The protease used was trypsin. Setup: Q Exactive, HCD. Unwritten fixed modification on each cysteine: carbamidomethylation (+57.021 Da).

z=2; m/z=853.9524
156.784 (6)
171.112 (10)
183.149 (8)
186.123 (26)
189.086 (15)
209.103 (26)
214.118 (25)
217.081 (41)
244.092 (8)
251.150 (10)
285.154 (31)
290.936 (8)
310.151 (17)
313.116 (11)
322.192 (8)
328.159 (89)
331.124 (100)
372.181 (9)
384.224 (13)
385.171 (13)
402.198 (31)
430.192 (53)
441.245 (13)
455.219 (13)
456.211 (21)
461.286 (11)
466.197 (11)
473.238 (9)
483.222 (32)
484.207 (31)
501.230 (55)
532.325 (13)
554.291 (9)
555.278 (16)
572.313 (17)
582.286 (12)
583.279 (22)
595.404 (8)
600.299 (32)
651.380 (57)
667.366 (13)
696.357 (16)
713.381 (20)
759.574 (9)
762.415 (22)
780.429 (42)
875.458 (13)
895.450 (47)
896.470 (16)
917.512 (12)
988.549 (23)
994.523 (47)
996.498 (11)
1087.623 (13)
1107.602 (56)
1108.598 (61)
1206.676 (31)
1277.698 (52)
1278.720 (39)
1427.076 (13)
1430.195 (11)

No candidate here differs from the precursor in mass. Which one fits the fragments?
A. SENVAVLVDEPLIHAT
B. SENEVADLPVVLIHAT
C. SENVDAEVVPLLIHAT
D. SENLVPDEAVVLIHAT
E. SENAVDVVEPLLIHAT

SENVAVLVDEPLIHAT (A). The matched b and y ions number 15 for A, 4 for B, 6 for C, 4 for D and 6 for E.

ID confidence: 0.99
Identified fragments: 171.11 (internal VA), 186.12 (internal NV-CO), 189.09 (a2), 209.10 (internal HA), 214.12 (internal NV), 217.08 (b2), 244.09 (internal EN), 251.15 (internal IH), 285.15 (internal NVA), 310.15 (y3-H2O), 313.12 (b3-H2O), 328.16 (y3), 331.12 (b3), 384.22 (internal NVAV), 402.20 (a4), 430.19 (b4), 441.25 (y4), 461.29 (internal PLIH), 473.24 (a5), 483.22 (b5-H2O), 484.21 (b5-NH3), 501.23 (b5), 532.33 (internal PLIHA), 582.29 (b6-H2O), 600.30 (b6), 651.38 (y6), 696.36 (b7-NH3), 713.38 (b7), 762.42 (y7-H2O), 780.43 (y7), 895.45 (y8), 994.52 (y9), 1107.60 (y10), 1108.60 (y10 M+1), 1206.68 (y11), 1277.70 (y12)